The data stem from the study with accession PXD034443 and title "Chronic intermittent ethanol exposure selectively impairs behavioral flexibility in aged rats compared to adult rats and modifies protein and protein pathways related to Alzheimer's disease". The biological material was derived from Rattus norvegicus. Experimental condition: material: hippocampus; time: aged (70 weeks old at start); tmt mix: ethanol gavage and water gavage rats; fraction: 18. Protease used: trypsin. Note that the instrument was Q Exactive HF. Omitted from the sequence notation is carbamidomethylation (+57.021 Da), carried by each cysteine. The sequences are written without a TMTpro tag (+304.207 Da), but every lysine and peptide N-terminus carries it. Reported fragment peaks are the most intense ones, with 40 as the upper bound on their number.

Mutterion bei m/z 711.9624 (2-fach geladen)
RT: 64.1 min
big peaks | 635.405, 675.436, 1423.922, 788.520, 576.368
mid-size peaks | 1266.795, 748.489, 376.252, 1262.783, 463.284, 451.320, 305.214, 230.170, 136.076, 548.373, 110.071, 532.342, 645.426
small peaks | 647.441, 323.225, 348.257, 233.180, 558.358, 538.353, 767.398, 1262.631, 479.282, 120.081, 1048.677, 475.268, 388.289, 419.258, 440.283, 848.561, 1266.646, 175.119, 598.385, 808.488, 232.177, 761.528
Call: ASLVIPSK (confidence 99%)
Mods: only the fixed ones; Calculated mass: 1421.9103 Da; Error: -0.0 ppm; Bond coverage: 7 of 7; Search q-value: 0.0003; Protein's organism: Rattus norvegicus
Peak labels: 451.320: y1+, 538.353: y2+, 635.405: y3+, 748.489: y4+, 376.252: b1+, 463.284: b2+, 576.368: b3+, 675.436: b4+, 788.520: b5+, 558.358: b3-H2O+, 348.257: a1+, 548.373: a3+, 647.441: a4+, 305.214: tag ion